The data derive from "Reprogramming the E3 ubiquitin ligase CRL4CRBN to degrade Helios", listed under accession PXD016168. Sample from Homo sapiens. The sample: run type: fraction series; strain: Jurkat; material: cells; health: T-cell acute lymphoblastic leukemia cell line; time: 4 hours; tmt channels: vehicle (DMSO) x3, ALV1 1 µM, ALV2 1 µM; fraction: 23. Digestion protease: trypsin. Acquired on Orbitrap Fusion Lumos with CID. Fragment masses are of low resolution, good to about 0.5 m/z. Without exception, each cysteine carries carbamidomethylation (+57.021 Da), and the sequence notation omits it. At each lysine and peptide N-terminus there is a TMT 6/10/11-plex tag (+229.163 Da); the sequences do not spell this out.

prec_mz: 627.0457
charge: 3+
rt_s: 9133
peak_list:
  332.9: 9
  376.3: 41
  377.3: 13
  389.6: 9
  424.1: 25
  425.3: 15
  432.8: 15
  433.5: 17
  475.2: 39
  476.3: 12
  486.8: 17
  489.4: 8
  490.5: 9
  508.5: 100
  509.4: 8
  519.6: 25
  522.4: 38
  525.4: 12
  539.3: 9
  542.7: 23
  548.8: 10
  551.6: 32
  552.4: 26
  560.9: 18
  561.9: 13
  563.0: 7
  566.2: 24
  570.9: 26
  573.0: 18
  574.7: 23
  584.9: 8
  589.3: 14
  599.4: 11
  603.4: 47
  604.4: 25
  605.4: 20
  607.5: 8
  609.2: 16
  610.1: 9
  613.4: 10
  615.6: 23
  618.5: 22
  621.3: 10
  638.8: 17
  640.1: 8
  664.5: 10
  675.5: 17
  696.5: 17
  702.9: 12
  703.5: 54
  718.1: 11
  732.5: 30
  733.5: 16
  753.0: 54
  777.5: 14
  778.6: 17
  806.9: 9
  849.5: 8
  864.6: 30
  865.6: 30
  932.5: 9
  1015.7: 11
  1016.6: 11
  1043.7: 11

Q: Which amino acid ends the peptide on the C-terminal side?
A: Lysine [K].

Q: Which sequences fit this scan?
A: LAHILSPWGAEVK
Certainty: 0.99

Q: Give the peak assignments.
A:
376.3: y1
475.2: y2
604.4: y3
675.5: y4
732.5: y5
1015.7: y7
508.5: y7²⁺
551.6: y8²⁺
664.5: b4
332.9: b4²⁺
777.5: b5
864.6: b6
432.8: b6²⁺
574.7: b8²⁺
603.4: b9²⁺
702.9: b11²⁺
621.3: precursor-H2O³⁺
377.3: y1 13C
476.3: y2 13C

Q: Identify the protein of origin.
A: Poly [ADP-ribose] polymerase 1 (PARP1, P09874), residues 474 to 486.

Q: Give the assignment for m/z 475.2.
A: The peak at m/z 475.2 belongs to y2, i.e. the last 2 residues (VK), charge 1+.